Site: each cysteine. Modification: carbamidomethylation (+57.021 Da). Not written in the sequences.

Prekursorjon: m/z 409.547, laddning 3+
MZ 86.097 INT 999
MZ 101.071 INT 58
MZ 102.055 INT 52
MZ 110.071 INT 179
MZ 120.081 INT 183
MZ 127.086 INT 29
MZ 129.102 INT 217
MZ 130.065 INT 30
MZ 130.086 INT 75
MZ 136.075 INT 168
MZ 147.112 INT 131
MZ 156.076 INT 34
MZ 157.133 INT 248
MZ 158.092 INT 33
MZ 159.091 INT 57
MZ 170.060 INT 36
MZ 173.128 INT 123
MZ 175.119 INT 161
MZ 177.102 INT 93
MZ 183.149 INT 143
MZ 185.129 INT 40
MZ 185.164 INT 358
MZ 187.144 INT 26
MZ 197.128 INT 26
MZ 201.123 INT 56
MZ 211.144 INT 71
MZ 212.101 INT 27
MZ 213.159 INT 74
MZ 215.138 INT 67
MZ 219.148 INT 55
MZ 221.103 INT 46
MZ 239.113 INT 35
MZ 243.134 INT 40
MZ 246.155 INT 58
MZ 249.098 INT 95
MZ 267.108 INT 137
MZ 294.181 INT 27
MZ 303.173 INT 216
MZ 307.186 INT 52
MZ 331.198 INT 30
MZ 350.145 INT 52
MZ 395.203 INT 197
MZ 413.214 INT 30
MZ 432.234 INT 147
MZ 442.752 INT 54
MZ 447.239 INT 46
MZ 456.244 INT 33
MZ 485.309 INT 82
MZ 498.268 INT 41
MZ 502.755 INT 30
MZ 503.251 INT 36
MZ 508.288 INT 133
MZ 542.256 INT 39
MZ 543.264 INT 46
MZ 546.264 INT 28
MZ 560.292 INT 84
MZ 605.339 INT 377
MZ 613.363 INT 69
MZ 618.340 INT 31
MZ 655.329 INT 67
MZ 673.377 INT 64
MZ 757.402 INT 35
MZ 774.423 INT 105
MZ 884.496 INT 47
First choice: EEISLLEHEK, probability 90%
Theoretical neutral mass: 1225.6190 Da; Cleavages seen: 4 of 9; Species: Mus musculus; Residues whose order the peaks leave open: E1-L5, H8-E9
Fragment annotation: 147.11 is y1, 413.21 is y3, 542.26 is y4, 655.33 is y5, 129.10 is y1-H2O, 130.09 is y1-NH3, 395.20 is y3-H2O, 102.06 is a1, 86.10 is L/I immonium, 110.07 is H immonium

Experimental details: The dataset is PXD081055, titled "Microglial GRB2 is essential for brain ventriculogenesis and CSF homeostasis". Organism: Mus musculus. The study asks how loss of the adaptor protein GRB2 in microglia affects brain development and cerebrospinal fluid homeostasis. Whole brains from control (Grb2 fl/fl) mice and hydrocephalic mice with microglia-specific Grb2 deletion (Cx3cr1-Cre Grb2 fl/fl) were compared by label-free proteomics. Experimental condition: material: whole brain; genotype: wild type (Grb2 fl/fl control). Digestion of the proteins employed trypsin. The instrument was Q Exactive Plus, and the fragmentation method was HCD.